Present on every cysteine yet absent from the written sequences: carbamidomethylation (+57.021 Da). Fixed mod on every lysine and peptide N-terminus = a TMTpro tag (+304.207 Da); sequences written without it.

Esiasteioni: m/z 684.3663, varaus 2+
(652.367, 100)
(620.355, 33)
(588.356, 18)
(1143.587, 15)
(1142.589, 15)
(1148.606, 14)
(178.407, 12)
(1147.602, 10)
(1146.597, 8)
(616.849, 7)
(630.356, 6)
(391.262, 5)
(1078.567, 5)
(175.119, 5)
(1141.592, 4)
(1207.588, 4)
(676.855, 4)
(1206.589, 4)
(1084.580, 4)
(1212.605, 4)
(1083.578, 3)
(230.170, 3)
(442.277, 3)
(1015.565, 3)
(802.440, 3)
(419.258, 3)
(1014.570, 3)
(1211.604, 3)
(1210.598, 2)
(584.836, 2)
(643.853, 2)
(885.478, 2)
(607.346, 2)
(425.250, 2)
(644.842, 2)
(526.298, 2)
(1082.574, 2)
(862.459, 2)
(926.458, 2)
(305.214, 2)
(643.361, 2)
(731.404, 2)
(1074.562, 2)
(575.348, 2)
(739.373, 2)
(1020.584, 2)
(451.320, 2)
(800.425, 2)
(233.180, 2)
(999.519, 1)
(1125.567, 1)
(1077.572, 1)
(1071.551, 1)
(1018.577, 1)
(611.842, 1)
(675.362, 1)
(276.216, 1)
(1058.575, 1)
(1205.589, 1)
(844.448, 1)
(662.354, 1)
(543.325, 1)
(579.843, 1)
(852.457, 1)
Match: NM[Oxidation]ATSTPVAR, 0.90
Mods: oxidation on M2; Formula: C50[13C]7H99N15[15N]2O19S; Calculated mass: 1366.7199 Da; Error: -1.4 ppm; Backbone bonds with an ion: 7 of 9; Protein's organism: Homo sapiens; Observed mass: 1366.718 Da
Labelled peaks: 652.367 -> p-CH4SO 2+; 630.356 -> y6; 391.262 -> a1; 175.119 -> y1; 442.277 -> y4; 802.440 -> y8; 419.258 -> b1; 885.478 -> y9-CH4SO; 425.250 -> y4-NH3; 526.298 -> y5-NH3; 862.459 -> b6-CH4SO; 926.458 -> b6; 305.214 -> whole tag; 731.404 -> y7; 675.362 -> p-H2O 2+; 1058.575 -> b8-CH4SO; 543.325 -> y5

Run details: The biological material was derived from Homo sapiens. Protease used: trypsin. Acquired on Orbitrap Fusion Lumos with HCD.